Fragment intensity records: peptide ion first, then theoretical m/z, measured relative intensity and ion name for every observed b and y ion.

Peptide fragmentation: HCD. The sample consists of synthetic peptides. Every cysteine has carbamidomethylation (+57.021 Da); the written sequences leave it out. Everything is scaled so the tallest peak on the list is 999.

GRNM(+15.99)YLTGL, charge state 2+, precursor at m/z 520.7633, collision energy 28
| 751.36 | 999 | = b6;
| 852.40 | 839 | = b7;
| 189.12 | 779 | = y2;
| 290.17 | 460 | = y3;
| 909.42 | 390 | = b8;
| 638.27 | 330 | = b5;
| 132.10 | 310 | = y1;
| 426.71 | 210 | = b7++;
| 455.22 | 100 | = b8++;
| 475.21 | 100 | = b4;
| 376.18 | 80 | = b6++;
| 319.64 | 70 | = b5++;
| 403.26 | 40 | = y4;
| 214.13 | 10 | = b2;
| 328.17 | 10 | = b3

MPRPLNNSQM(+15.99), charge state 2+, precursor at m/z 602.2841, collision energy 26
| 166.05 | 999 | = y1;
| 1038.51 | 909 | = b9;
| 910.46 | 509 | = b8;
| 385.20 | 450 | = b3;
| 823.42 | 450 | = b7;
| 519.76 | 290 | = b9++;
| 709.38 | 280 | = b6;
| 819.37 | 280 | = y7;
| 595.34 | 240 | = b5;
| 294.11 | 230 | = y2;
| 536.76 | 210 | = y9++;
| 381.14 | 180 | = y3;
| 455.73 | 180 | = b8++;
| 1072.52 | 100 | = y9;
| 412.22 | 80 | = b7++;
| 609.23 | 80 | = y5;
| 495.19 | 70 | = y4;
| 975.47 | 50 | = y8;
| 229.10 | 20 | = b2;
| 488.24 | 20 | = y8++;
| 482.25 | 10 | = b4

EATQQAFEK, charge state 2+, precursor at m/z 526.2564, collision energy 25
| 426.22 | 999 | = y7++;
| 494.26 | 989 | = y4;
| 622.32 | 969 | = y5;
| 423.22 | 639 | = y3;
| 851.43 | 509 | = y7;
| 147.11 | 480 | = y1;
| 276.16 | 450 | = y2;
| 750.38 | 390 | = y6;
| 201.09 | 300 | = b2;
| 375.69 | 240 | = y6++;
| 461.74 | 90 | = y8++;
| 302.13 | 60 | = b3;
| 922.46 | 40 | = y8;
| 558.25 | 30 | = b5;
| 629.29 | 30 | = b6;
| 776.36 | 20 | = b7;
| 430.19 | 10 | = b4;
| 905.40 | 10 | = b8

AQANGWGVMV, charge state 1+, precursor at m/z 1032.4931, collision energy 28
| 784.37 | 999 | = b8;
| 628.28 | 766 | = b6;
| 685.31 | 599 | = b7;
| 442.20 | 322 | = b5;
| 915.41 | 322 | = b9;
| 200.10 | 289 | = b2

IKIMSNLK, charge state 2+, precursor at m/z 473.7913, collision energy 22
| 705.40 | 999 | = y6;
| 242.19 | 320 | = b2;
| 417.25 | 290 | = y7++;
| 592.31 | 220 | = y5;
| 355.27 | 70 | = b3;
| 461.27 | 50 | = y4;
| 833.49 | 50 | = y7;
| 147.11 | 30 | = y1;
| 800.47 | 20 | = b7

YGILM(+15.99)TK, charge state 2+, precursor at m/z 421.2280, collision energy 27
| 678.39 | 999 | = y6;
| 508.28 | 490 | = y4;
| 621.36 | 300 | = y5;
| 221.09 | 250 | = b2;
| 395.20 | 170 | = y3;
| 248.16 | 90 | = y2;
| 334.18 | 60 | = b3;
| 311.19 | 50 | = y5++;
| 147.11 | 20 | = y1

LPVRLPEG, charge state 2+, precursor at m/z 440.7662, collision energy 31
| 384.22 | 999 | = y7++;
| 767.44 | 959 | = y7;
| 670.39 | 669 | = y6;
| 571.32 | 290 | = y5;
| 466.31 | 280 | = b4;
| 302.13 | 140 | = y3;
| 579.40 | 80 | = b5;
| 233.66 | 70 | = b4++;
| 211.14 | 50 | = b2;
| 290.20 | 20 | = b5++;
| 415.22 | 20 | = y4;
| 805.49 | 20 | = b7;
| 205.08 | 10 | = y2;
| 403.25 | 10 | = b7++

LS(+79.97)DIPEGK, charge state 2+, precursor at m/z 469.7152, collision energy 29
| 430.23 | 999 | = y4;
| 543.31 | 240 | = y5;
| 204.13 | 210 | = y2;
| 825.34 | 80 | = y7;
| 658.34 | 70 | = y6;
| 147.11 | 40 | = y1;
| 281.09 | 30 | = b2;
| 333.18 | 30 | = y3;
| 396.12 | 30 | = b3;
| 509.20 | 20 | = b4

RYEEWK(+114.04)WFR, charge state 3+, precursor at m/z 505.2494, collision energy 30
| 508.27 | 999 | = y3;
| 578.26 | 420 | = b4;
| 322.19 | 300 | = y2;
| 764.34 | 240 | = b5;
| 750.40 | 230 | = y4;
| 175.12 | 140 | = y1;
| 449.21 | 140 | = b3;
| 503.74 | 90 | = b6++;
| 375.71 | 60 | = y4++;
| 468.75 | 50 | = y5++;
| 320.17 | 40 | = b2;
| 936.48 | 40 | = y5;
| 1006.47 | 40 | = b6;
| 254.64 | 30 | = y3++;
| 596.78 | 30 | = b7++;
| 382.67 | 10 | = b5++;
| 670.31 | 10 | = b8++

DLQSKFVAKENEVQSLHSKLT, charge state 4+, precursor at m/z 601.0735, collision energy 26
| 585.34 | 999 | = y5;
| 682.37 | 999 | = y18+++;
| 761.41 | 999 | = b20+++;
| 120.07 | 500 | = y1;
| 229.12 | 500 | = b2;
| 719.37 | 500 | = b6;
| 723.71 | 500 | = b19+++;
| 725.06 | 500 | = y19+++

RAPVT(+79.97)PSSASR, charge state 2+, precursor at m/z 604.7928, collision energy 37
| 604.30 | 999 | = y6;
| 175.12 | 210 | = y1;
| 228.15 | 180 | = b2;
| 424.27 | 70 | = b4;
| 420.22 | 50 | = y4;
| 262.15 | 30 | = y2;
| 333.19 | 30 | = y3;
| 491.22 | 30 | = y9++

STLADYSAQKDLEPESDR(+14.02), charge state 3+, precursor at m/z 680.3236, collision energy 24
| 617.29 | 999 | = y5;
| 869.40 | 939 | = y15++;
| 925.94 | 679 | = y16++;
| 833.88 | 669 | = y14++;
| 309.15 | 619 | = y5++;
| 776.37 | 350 | = y13++;
| 694.84 | 270 | = y12++;
| 590.78 | 220 | = b11++;
| 711.84 | 180 | = b13++;
| 746.33 | 180 | = y6;
| 189.09 | 170 | = b2;
| 1422.67 | 130 | = b13;
| 651.32 | 120 | = y11++;
| 302.17 | 110 | = b3;
| 373.21 | 100 | = b4;
| 1180.55 | 90 | = b11;
| 488.24 | 80 | = b5;
| 974.44 | 60 | = y8;
| 1293.63 | 60 | = b12;
| 391.19 | 50 | = y3;
| 647.32 | 50 | = b12++;
| 859.42 | 30 | = y7;
| 189.13 | 20 | = y1;
| 373.67 | 20 | = y6++;
| 520.24 | 20 | = y4;
| 824.89 | 20 | = b15++